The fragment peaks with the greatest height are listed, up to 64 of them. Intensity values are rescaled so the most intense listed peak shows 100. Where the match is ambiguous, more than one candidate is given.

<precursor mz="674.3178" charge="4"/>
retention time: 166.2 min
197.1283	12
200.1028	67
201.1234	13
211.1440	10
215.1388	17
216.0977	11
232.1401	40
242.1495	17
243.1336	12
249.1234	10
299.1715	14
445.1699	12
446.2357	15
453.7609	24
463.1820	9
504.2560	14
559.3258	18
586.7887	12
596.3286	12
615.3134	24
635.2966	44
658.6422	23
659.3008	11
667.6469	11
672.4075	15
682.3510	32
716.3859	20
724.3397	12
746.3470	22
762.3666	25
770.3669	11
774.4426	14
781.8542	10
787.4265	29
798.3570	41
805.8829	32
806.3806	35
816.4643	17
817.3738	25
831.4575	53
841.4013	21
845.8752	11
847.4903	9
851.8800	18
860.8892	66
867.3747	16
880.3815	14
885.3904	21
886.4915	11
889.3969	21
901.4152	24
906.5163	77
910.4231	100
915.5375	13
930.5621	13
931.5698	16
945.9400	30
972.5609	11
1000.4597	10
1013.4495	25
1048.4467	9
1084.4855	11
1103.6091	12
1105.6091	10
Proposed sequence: ARFEMYSQASC[Carbamidomethyl]GDDGLPHLIVDGR (99%)
Modifications: carbamidomethylation on C11 | Theoretical neutral mass: 2693.2326 Da | Intensity explained: 36% | Cleavages seen: 13 of 23 | Measured neutral mass: 2693.242 Da
Peak assignments:
* 232.1401 = y2
* 446.2357 = y4
* 453.7609 = y8++
* 504.2560 = b4
* 596.3286 = y11++
* 635.2966 = b5
* 672.4075 = y6
* 682.3510 = y13++
* 762.3666 = y14++
* 770.3669 = a6
* 798.3570 = b6
* 805.8829 = y15++
* 806.3806 = y15++ M+1
* 841.4013 = y16++
* 867.3747 = b7-H2O
* 885.3904 = b7
* 906.5163 = y8
* 1013.4495 = b8
* 1084.4855 = b9

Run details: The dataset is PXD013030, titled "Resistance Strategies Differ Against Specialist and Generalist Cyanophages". Sample conditions: organism: Synechococcus; treatment: cyanophage infection. For digestion, trypsin was used. Setup: Q Exactive, HCD.